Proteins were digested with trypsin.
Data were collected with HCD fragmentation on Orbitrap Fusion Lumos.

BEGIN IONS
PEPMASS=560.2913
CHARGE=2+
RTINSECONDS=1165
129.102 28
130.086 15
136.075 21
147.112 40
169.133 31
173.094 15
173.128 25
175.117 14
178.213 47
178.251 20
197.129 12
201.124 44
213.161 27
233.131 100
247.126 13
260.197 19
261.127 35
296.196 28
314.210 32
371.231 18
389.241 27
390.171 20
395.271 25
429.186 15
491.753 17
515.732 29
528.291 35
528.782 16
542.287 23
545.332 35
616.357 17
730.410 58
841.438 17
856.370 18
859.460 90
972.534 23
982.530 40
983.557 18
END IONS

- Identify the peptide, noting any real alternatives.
  M[+15.9949]LENAGVELK
Match probability: 0.99
Close rivals: none found

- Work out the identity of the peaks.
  [(129.102, "y1-H2O"), (130.086, "y1-NH3"), (147.112, "y1"), (197.129, "b2-CH4SO"), (233.131, "a2"), (260.197, "y2"), (261.127, "b2"), (371.231, "y3-H2O"), (389.241, "y3"), (390.171, "b3"), (528.291, "precursor-CH4SO 2+"), (545.332, "y5"), (616.357, "y6"), (730.410, "y7"), (841.438, "y8-H2O"), (859.460, "y8"), (972.534, "y9")]

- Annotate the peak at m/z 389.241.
  m/z 389.241: y3, the last 3 residues (ELK), charge 1+.

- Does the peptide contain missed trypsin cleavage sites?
  Missed sites: 0.